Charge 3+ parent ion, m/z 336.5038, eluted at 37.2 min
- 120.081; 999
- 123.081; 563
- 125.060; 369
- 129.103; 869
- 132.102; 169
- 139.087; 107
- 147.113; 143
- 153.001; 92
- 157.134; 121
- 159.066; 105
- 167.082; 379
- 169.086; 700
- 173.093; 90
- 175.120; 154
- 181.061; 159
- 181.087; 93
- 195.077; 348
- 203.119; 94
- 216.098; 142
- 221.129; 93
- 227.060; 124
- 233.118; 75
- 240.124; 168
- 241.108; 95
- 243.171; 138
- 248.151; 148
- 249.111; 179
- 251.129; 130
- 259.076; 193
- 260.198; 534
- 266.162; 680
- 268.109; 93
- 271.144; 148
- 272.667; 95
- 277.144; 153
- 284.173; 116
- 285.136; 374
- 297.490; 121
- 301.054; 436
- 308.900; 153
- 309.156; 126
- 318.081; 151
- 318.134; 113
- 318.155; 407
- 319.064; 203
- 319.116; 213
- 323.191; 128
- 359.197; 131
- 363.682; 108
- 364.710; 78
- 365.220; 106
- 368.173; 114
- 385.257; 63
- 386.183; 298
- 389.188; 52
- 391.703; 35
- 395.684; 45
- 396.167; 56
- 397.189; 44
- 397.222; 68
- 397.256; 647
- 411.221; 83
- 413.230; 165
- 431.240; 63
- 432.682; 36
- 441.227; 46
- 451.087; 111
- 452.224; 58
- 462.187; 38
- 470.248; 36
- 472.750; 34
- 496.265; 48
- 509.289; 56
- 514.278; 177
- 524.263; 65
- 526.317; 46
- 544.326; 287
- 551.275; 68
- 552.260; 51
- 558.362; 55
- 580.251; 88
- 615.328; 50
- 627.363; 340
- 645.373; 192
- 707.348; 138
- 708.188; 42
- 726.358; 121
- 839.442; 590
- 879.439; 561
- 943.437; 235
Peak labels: 132.10 [y1+] | 260.20 [y2+] | 397.26 [y3+] | 544.33 [y4+] | 272.67 [y4++] | 645.37 [y5+] | 323.19 [y5++] | 216.10 [b2+] | 243.17 [y2-NH3+] | 526.32 [y4-H2O+] | 627.36 [y5-H2O+] | 452.22 [y7-NH3++] | 368.17 [TFH-H2O internal] | 386.18 [TFH internal] | 413.23 [FHK internal] | 514.28 [TFHK internal] | 120.08 [immonium F]
Sequences that fit:
1. SQM[Oxidation]TFHKI | 99%
Molecular formula: C44H70N12O13S; Monoisotopic mass: 1006.4906 Da; Mass error: -1.0 ppm; Share of listed intensity explained: 27%; Backbone bonds with an ion: 6 of 7; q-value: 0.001; From protein: Tyrosine-protein kinase JAK3 (JAK3, P52333); Residues: 509-516; Organism: Homo sapiens; Measured neutral mass: 1006.490 Da; Order not fixed by the main ion series: S1-Q2

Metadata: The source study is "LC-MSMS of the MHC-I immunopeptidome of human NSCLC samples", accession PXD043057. Organism of origin: Homo sapiens. Experimental condition: material: lung tumor tissue; clinical group: non-small cell lung carcinoma; extract: MHC class I immunoprecipitation (W6/32), eluted peptides. Peptides analyzed as is, no protease digest. Acquired on orbitrap.